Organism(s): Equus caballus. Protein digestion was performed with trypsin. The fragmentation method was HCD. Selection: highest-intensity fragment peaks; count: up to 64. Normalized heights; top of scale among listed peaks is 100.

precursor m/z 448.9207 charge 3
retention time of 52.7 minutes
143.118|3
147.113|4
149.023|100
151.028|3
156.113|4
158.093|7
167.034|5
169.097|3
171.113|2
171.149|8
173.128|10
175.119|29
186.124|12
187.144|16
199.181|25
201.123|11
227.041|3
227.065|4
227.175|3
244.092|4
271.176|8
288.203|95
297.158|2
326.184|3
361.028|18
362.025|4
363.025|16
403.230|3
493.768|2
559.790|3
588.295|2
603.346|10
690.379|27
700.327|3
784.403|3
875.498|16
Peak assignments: 158.09 = y1-NH3, 173.13 = SL-CO internal, 175.12 = y1, 186.12 = GK internal, 199.18 = a2, 201.12 = SL internal, 227.18 = b2, 244.09 = DQ internal, 271.18 = y2-NH3, 288.20 = y2, 403.23 = y3, 493.77 = y9-NH3(2+), 559.79 = y10(2+), 603.35 = y5, 690.38 = y6, 875.50 = y8
Leading candidate: LLDQGKSSLDIR
Posterior probability: 99%
Modifications: none | Monoisotopic mass: 1343.7409 Da | Precursor mass error: -0.5 ppm | Bonds covered: 7 of 11 | Organism: Equus caballus | Neutral mass: 1343.740 Da